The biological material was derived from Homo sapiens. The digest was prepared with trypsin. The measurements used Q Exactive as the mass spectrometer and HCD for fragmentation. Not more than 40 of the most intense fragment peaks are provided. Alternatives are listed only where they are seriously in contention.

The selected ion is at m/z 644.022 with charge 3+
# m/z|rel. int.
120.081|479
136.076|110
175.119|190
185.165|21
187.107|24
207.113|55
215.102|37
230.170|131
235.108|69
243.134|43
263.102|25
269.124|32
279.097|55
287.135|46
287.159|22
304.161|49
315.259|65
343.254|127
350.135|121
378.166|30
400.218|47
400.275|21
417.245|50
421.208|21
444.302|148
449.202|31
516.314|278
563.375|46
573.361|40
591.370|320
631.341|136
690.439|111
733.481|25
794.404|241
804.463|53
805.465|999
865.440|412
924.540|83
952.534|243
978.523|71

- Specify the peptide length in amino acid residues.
  Peptide length = 14 residues.

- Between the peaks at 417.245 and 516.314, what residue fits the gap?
  gap=99.069; residue=valine (V); residue mass=99.068

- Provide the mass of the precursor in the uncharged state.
  It is 1929.044 Da, since (m/z − 1.00728) × 3 gives that value.

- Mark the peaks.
  175.12 = y_1; 304.16 = y_2; 417.25 = y_3; 516.31 = y_4; 631.34 = y_5; 794.40 = y_6; 865.44 = y_7; 978.52 = y_8; 343.25 = b_1; 444.30 = b_2; 591.37 = b_3; 690.44 = b_4; 805.47 = b_5; 952.53 = b_6; 287.14 = y_2-NH3; 400.22 = y_3-NH3; 573.36 = b_3-H2O; 315.26 = a_1; 563.38 = a_3; 924.54 = a_6; 187.11 = VD-CO internal; 207.11 = AY-CO internal; 215.10 = VD internal; 235.11 = AY internal; 243.13 = LE internal; 263.10 = DF internal; 279.10 = YD internal; 350.14 = AYD internal; 378.17 = YDV internal; 449.20 = AYDV internal; 120.08 = Imm-F; 136.08 = Imm-Y; 230.17 = whole tag

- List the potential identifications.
  [TMT6plex]-ITFVDFIAYDVLER
Probability: 99%
Runners-up: none in contention

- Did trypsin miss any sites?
  Zero.

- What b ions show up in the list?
  b1, b2, b3, b4, b5 and b6.